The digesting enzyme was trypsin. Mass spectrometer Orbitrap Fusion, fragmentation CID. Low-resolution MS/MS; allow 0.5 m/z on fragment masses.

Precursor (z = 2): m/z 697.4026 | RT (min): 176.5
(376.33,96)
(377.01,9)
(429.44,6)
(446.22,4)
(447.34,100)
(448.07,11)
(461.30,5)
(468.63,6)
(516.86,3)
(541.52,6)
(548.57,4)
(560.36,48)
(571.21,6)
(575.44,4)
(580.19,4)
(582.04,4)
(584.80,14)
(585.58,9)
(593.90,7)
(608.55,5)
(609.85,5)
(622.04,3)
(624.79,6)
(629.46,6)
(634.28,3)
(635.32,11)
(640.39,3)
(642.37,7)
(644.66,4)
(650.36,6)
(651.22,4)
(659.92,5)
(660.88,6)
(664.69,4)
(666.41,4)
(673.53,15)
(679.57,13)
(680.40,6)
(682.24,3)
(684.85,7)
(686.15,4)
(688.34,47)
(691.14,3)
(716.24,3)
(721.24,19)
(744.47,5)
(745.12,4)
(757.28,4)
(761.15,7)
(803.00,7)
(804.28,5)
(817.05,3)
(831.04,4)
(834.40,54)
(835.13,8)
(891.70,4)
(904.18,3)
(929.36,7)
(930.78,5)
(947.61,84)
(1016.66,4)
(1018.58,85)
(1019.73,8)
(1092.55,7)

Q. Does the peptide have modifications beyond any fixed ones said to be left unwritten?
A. Yes. The peptide carries the following: acetylation on the N-terminus and a TMT 6/10/11-plex tag on K10.

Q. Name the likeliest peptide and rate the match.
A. (+42.01)-MITDFALLAK(+229.16)
Probability correct: 99%

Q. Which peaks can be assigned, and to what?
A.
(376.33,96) [y1]
(377.01,9) [?]
(429.44,6) [?]
(446.22,4) [?]
(447.34,100) [y2]
(448.07,11) [?]
(461.30,5) [?]
(468.63,6) [?]
(516.86,3) [?]
(541.52,6) [?]
(548.57,4) [?]
(560.36,48) [y3]
(571.21,6) [?]
(575.44,4) [?]
(580.19,4) [?]
(582.04,4) [?]
(584.80,14) [?]
(585.58,9) [?]
(593.90,7) [?]
(608.55,5) [?]
(609.85,5) [?]
(622.04,3) [?]
(624.79,6) [?]
(629.46,6) [?]
(634.28,3) [?]
(635.32,11) [?]
(640.39,3) [?]
(642.37,7) [?]
(644.66,4) [?]
(650.36,6) [b5]
(651.22,4) [?]
(659.92,5) [?]
(660.88,6) [?]
(664.69,4) [?]
(666.41,4) [?]
(673.53,15) [y4]
(679.57,13) [?]
(680.40,6) [?]
(682.24,3) [?]
(684.85,7) [?]
(686.15,4) [?]
(688.34,47) [precursor-H2O++]
(691.14,3) [?]
(716.24,3) [?]
(721.24,19) [b6]
(744.47,5) [y5]
(745.12,4) [?]
(757.28,4) [?]
(761.15,7) [?]
(803.00,7) [?]
(804.28,5) [?]
(817.05,3) [?]
(831.04,4) [?]
(834.40,54) [b7]
(835.13,8) [?]
(891.70,4) [y6]
(904.18,3) [?]
(929.36,7) [?]
(930.78,5) [?]
(947.61,84) [b8]
(1016.66,4) [?]
(1018.58,85) [b9]
(1019.73,8) [b9 iso1]
(1092.55,7) [?]

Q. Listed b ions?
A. b5, b6, b7, b8 and b9.